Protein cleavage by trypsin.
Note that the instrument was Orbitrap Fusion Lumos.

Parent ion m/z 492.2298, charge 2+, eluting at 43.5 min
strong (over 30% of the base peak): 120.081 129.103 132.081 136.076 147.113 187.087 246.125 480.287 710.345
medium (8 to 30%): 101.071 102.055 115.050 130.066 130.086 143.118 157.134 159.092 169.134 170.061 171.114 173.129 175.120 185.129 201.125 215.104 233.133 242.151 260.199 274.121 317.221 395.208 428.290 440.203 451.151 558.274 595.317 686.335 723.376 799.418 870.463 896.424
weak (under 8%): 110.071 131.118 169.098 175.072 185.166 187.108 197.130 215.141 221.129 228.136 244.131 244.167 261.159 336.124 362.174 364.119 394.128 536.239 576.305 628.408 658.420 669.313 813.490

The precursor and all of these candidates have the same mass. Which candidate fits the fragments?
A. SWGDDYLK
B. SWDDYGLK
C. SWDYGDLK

Option B.

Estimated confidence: secure, 99%
Peak assignments:
y1-H2O: 129.103
y1-NH3: 130.086
imm(Y): 136.076
y1: 147.113
imm(W): 159.092
a2: 246.125
y2: 260.199
b2: 274.121
y3: 317.221
int. DYG: 336.124
int. DDY: 394.128
y7-NH3^2+: 440.203
int. DDYG: 451.151
y4: 480.287
y5: 595.317
y6: 710.345
y7: 896.424